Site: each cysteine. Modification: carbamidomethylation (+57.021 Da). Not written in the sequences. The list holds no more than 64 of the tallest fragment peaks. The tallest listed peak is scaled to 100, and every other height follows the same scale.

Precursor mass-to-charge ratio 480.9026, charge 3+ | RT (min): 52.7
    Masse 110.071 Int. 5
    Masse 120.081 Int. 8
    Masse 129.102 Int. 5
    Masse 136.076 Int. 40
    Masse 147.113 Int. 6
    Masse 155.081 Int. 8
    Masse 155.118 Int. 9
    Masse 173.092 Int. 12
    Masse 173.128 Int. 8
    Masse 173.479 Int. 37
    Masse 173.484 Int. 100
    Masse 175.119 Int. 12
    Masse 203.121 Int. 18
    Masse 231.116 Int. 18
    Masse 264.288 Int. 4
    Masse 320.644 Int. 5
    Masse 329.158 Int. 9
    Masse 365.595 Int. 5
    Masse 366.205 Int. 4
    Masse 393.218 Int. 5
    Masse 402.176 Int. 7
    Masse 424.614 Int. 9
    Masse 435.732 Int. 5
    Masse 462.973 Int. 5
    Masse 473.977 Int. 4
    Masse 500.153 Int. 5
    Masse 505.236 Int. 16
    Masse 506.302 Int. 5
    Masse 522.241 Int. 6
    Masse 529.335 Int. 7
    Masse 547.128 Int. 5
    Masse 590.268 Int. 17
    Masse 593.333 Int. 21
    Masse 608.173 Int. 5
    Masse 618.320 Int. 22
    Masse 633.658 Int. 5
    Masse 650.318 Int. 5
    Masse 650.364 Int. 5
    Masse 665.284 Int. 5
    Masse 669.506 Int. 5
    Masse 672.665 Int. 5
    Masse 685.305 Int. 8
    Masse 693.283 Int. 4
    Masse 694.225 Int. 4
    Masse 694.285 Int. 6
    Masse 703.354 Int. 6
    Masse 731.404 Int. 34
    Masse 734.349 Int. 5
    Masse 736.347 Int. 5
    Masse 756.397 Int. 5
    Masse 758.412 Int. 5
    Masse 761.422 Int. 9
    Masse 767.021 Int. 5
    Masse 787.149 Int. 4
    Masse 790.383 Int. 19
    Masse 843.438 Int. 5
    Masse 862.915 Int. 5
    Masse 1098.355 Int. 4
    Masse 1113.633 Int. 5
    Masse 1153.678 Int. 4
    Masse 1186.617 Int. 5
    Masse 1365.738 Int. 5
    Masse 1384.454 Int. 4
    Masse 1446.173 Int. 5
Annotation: 110.071 [Imm-H] | 129.102 [y1-18] | 136.076 [Imm-Y] | 147.113 [y1] | 393.218 [y3] | 506.302 [y4] | 522.241 [b6] | 529.335 [y5-64] | 593.333 [y5] | 685.305 [b7] | 756.397 [y6]
Top candidate: AGHAANYYSIM(ox)VK, very strong
Mods: oxidation on M11
Precursor mass error: -0.5 ppm
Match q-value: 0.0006
Neutral mass: 1439.686 Da
Residues whose order the peaks leave open: A1-N6, M11-V12

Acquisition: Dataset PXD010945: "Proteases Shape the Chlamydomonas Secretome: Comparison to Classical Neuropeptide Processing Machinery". In terms of species, the sample is from Chlamydomonas reinhardtii. Sample details: material: soluble secretome of mating gametes; extract: SDS-PAGE gel slice, tryptic digest. Proteolysis: trypsin. Peptides were fragmented with HCD and the spectra were recorded on Orbitrap Fusion.